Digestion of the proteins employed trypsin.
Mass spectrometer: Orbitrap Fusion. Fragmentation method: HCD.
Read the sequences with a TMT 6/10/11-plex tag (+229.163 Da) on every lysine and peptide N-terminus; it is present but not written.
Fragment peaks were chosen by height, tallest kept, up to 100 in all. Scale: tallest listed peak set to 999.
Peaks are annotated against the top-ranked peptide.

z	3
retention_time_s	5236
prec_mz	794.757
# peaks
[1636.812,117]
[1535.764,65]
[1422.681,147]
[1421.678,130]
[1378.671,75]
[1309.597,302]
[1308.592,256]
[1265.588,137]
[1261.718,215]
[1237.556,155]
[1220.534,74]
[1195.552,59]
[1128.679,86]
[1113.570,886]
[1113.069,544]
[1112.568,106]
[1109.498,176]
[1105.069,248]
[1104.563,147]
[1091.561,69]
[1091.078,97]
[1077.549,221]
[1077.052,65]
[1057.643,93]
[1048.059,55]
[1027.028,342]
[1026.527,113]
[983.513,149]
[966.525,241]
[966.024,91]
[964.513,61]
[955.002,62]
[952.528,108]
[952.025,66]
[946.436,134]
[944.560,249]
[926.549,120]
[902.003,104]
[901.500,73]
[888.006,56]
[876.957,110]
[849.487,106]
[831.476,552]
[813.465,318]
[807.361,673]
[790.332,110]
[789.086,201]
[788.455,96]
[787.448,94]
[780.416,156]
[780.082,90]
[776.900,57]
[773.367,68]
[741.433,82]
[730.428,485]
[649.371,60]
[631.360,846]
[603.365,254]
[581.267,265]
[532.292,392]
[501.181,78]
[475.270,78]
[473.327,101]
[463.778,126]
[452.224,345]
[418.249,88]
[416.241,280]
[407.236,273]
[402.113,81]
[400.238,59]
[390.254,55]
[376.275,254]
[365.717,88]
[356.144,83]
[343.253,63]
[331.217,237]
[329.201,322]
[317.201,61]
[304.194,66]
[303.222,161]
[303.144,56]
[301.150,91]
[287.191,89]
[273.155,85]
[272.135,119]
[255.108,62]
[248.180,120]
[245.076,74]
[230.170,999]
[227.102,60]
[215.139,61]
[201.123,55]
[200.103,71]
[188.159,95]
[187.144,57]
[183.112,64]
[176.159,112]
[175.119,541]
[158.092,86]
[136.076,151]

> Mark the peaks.
y1 +R	175.12
y3 +YN	452.22
y4 +E	581.27
y6 +PE	807.36
y18²⁺	1026.53
b1 +T	331.22
b2 +S	418.25
b3 +G	475.27
b4 +G	532.29
b5 +V	631.36
b6 +V	730.43
b7 +T	831.48
b8 +L	944.56
b9 +L	1057.64
b10 +A	1128.68
b13²⁺ +QYR	788.46
b15²⁺ +PE	901.50
b16²⁺ +E	966.02
y1-NH3	158.09
y2-NH3	272.14
y6-NH3	790.33
y7-NH3	946.44
y8-NH3	1109.50
y9-NH3	1237.56
y10-NH3	1308.59
y11-NH3	1421.68
b2-H2O	400.24
b7-H2O	813.47
b8-H2O	926.55
a1	303.22
a2	390.25
a5	603.37
prec-NH3³⁺	789.09
int. VT-H2O	183.11
int. TL-CO	187.14
int. AQ	200.10
int. VT	201.12
int. TL	215.14
int. PE	227.10
int. SGGV	301.15
int. PEE	356.14
imm(Y)	136.08
whole tag	230.17
b15²⁺ 13C	902.00
y10-NH3 13C	1309.60
y11-NH3 13C	1422.68

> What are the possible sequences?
{"TSGGVVTLLAQYRPEEYNR": 0.99}

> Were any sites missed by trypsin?
It has none.

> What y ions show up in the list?
y1, y3, y4, y6 and y18.